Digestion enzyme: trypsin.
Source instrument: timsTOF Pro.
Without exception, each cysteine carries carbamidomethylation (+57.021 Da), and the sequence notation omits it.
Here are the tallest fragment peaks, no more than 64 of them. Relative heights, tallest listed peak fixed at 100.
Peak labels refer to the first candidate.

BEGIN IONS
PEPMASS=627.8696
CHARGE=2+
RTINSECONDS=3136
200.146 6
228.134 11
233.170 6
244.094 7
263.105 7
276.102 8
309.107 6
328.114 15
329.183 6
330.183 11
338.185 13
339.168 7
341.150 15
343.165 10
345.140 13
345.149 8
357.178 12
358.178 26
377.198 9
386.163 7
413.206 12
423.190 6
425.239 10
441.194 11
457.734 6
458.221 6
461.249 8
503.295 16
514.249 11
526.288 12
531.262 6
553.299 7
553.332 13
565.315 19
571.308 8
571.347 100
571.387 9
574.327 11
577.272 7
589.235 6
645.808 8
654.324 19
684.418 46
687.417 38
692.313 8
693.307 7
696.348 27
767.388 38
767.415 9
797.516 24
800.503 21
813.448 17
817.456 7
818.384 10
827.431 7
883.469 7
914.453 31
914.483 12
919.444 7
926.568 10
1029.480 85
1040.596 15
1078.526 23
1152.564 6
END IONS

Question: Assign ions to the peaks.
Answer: 571.347 = y5, 684.418 = y6 +L, 797.516 = y7 +L, 926.568 = y8 +E, 1040.596 = y9 +N, 329.183 = b3 +ITN, 458.221 = b4 +E, 571.308 = b5 +L, 553.332 = y5-H2O, 441.194 = b4-NH3, 553.299 = b5-H2O, 339.168 = int NEL-H2O, 345.140 = int TNE, 357.178 = int NEL, 425.239 = int PLVD

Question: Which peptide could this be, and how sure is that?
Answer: ITNELLPLVDK
Estimated confidence: high, 99%
Next best: none